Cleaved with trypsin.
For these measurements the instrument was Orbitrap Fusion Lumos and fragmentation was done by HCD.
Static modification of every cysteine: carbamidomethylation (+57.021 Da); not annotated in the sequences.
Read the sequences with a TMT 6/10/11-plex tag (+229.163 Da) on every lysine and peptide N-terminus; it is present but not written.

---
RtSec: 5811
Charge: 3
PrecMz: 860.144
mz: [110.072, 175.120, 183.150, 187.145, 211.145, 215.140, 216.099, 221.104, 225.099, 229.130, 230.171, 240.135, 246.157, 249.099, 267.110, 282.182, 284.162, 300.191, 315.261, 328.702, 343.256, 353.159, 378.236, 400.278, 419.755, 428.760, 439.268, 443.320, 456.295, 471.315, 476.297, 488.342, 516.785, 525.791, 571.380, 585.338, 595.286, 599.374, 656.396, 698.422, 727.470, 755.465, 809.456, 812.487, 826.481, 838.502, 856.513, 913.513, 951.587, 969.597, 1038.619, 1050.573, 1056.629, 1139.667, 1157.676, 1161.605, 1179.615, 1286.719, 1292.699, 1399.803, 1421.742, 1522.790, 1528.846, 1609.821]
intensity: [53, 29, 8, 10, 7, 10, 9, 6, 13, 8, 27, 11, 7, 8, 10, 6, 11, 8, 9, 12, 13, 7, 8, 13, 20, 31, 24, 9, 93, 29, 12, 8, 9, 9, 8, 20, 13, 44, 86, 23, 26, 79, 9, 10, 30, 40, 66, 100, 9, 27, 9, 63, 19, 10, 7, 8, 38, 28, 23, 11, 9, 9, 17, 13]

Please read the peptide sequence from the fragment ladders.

The neutral mass calculated from the precursor m/z 860.144 and charge 3+ is 2577.410 Da.

The y ions, taken from the C-terminus, build up from water plus a proton (19.018):
y1 175.120: +156.102 = R
y2 246.157: +71.037 = A
y4 456.295: +210.138 = perhaps L/I + P (order unknown)
y5 585.338: +129.043 = E
y6 698.422: +113.084 = L/I
y7 826.481: +128.059 = Q
y8 913.513: +87.032 = S
y9 1050.573: +137.060 = H
y10 1179.615: +129.042 = E
y11 1292.699: +113.084 = L/I
y12 1421.742: +129.043 = E
y13 1522.790: +101.048 = T
y14 1609.821: +87.031 = S
From the last y ion to the whole peptide (MH+): 968.60 = a gap, not read here

The b series goes from the N-terminus, and its starting value is a proton (1.007):
b1 343.256: +342.249 = L/I with the terminal +229.16
b2 400.278: +57.022 = G
b3 471.315: +71.037 = A
b4 599.374: +128.059 = Q
b5 656.396: +57.022 = G
b6 755.465: +99.069 = V
b7 856.513: +101.048 = T
b8 969.597: +113.084 = L/I
b9 1056.629: +87.032 = S
b10 1157.676: +101.047 = T
b11 1286.719: +129.043 = E
b12 1399.803: +113.084 = L/I
b13 1528.846: +129.043 = E

Result: LGAQGVTLSTELEHSQLE{210.138}AR, incomplete where a mass is shown. L = Leu or Ile.

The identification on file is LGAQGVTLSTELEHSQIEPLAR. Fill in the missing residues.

- PL: calculated 210.137, observed 210.138
The peptide's calculated mass is 2577.397 Da.

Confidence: secure
Ions assigned: {"y1 +R": 175.120, "y2 +A": 246.157, "y4 +PL": 456.295, "y5 +E": 585.338, "y6 +I": 698.422, "y7 +Q": 826.481, "y8 +S": 913.513, "y9 +H": 1050.573, "y9²⁺": 525.791, "y10 +E": 1179.615, "y11 +L": 1292.699, "y12 +E": 1421.742, "y13 +T": 1522.790, "y14 +S": 1609.821, "b1 +L": 343.256, "b2 +G": 400.278, "b3 +A": 471.315, "b4 +Q": 599.374, "b5 +G": 656.396, "b6 +V": 755.465, "b7 +T": 856.513, "b8 +L": 969.597, "b9 +S": 1056.629, "b10 +T": 1157.676, "b11 +E": 1286.719, "b12 +L": 1399.803, "b13 +E": 1528.846, "y2-NH3": 229.130, "y4-NH3": 439.268, "y7-NH3": 809.456, "y9-H2O²⁺": 516.785, "y10-H2O": 1161.605, "b7-H2O": 838.502, "b8-H2O": 951.587, "b9-H2O": 1038.619, "b10-H2O": 1139.667, "a1": 315.261, "a3": 443.320, "a4": 571.380, "a6": 727.470, "PL-CO internal": 183.150, "TL-CO internal": 187.145, "PL internal": 211.145, "TL internal": 215.140, "SQ internal": 216.099, "HS internal": 225.099, "EH-H2O internal": 249.099, "EH internal": 267.110, "PLA internal": 282.182, "HSQ internal": 353.159, "Imm-H": 110.072, "cleaved tag": 230.171}